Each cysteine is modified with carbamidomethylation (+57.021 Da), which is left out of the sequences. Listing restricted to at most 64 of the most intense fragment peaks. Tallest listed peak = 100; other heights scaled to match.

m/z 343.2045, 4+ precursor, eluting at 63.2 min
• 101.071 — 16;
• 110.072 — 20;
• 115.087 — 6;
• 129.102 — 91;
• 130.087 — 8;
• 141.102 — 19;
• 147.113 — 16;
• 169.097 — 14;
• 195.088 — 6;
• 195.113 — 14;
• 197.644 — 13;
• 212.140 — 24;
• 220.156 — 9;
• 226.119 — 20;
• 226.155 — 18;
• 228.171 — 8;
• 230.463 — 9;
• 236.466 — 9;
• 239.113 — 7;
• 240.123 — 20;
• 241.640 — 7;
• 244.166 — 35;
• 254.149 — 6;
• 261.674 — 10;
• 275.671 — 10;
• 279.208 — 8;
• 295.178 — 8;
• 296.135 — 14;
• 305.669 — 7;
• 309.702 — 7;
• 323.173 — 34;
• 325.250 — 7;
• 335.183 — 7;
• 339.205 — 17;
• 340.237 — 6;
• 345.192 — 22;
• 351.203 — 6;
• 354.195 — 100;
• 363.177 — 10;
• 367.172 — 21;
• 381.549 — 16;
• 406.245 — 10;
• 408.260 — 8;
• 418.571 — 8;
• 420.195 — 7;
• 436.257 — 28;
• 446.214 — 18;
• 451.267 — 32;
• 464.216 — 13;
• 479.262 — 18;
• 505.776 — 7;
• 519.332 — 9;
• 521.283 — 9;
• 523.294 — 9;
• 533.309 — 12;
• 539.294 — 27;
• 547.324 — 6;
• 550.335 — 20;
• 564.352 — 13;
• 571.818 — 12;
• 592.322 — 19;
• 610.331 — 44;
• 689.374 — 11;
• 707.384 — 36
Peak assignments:
m/z 147.113: y1 +K
m/z 244.166: y2 +P
m/z 241.640: y4++ +HT
m/z 539.294: y5 +G
m/z 610.331: y6 +A
m/z 305.669: y6++
m/z 707.384: y7 +P
m/z 354.195: y7++
m/z 236.466: y7+++
m/z 523.294: y10++ +PQL
m/z 571.818: y11++ +P
m/z 381.549: y11+++
m/z 228.171: b2 +VK
m/z 550.335: b5 +PPQ
m/z 275.671: b5++
m/z 129.102: y1-H2O
m/z 130.087: y1-NH3
m/z 226.155: y2-H2O
m/z 521.283: y5-H2O
m/z 592.322: y6-H2O
m/z 689.374: y7-H2O
m/z 345.192: y7-H2O++
m/z 533.309: b5-NH3
m/z 436.257: b9-NH3++
m/z 141.102: int. PA-CO
m/z 169.097: int. PA
m/z 195.088: int. GH
m/z 195.113: int. PP
m/z 226.119: int. PQ
m/z 239.113: int. HT
m/z 296.135: int. GHT
m/z 323.173: int. PPQ
m/z 339.205: int. PQL
m/z 363.177: int. PAGH
m/z 367.172: int. AGHT
m/z 451.267: int. KPPQ
m/z 101.071: imm Q
m/z 110.072: imm H
Peptide candidates: {"VKPPQLPAGHTPK": "near certain"}
Precursor mass error: +0.8 ppm | Explained intensity: 76% | Bond coverage: 9 of 12

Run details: The sample derives from Homo sapiens. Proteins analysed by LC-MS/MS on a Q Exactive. Conditions of this sample: method: Q Exactive, LC-MS/MS. Peptides were fragmented with HCD.